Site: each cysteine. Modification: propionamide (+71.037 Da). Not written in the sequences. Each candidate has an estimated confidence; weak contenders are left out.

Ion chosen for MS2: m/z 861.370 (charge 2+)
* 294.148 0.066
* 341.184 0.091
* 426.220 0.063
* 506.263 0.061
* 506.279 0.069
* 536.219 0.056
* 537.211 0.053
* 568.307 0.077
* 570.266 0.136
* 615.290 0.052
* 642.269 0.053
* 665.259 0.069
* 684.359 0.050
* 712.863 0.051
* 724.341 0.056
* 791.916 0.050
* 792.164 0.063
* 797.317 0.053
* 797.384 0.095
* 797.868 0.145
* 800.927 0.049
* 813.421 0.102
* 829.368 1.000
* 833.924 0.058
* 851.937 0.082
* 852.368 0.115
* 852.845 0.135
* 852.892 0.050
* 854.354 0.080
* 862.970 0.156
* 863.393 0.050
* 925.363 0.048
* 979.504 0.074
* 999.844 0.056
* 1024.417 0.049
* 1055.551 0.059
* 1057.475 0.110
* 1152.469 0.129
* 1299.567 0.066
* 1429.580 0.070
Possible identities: {"KM[Oxidation]EMEMEQVFEM[Oxidation]K": "uncertain, 50%", "KMEM[Oxidation]EMEQVFEM[Oxidation]K": "uncertain, 45%"}
Too few site-determining ions to place the modification firmly.
Source protein: Septin-7 (SEPTIN7, Q16181); Residues: 352-364; Precursor neutral mass: 1720.725 Da
Peaks accounted for (top candidate): y(2)+ (294.148); b(3)-CH4SO+ (341.184); y(4)-CH4SO+ (506.263); b(4)+ (536.219); y(4)+ (570.266); b(5)+ (665.259); y(12)++ (797.317); y(6)+ (797.384); parent-CH4SO++ (829.368); parent-H2O++ (852.368); parent-NH3++ (852.845); b(7)+ (925.363); y(8)+ (1057.475); b(9)+ (1152.469); b(10)+ (1299.567); y(11)-NH3+ (1429.580)

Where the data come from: Organism: Homo sapiens. The sample: material: cerebral cortex; clinical group: chronic traumatic encephalopathy; extract: sarkosyl-insoluble fraction. Protease: trypsin. Acquired on timsTOF Pro.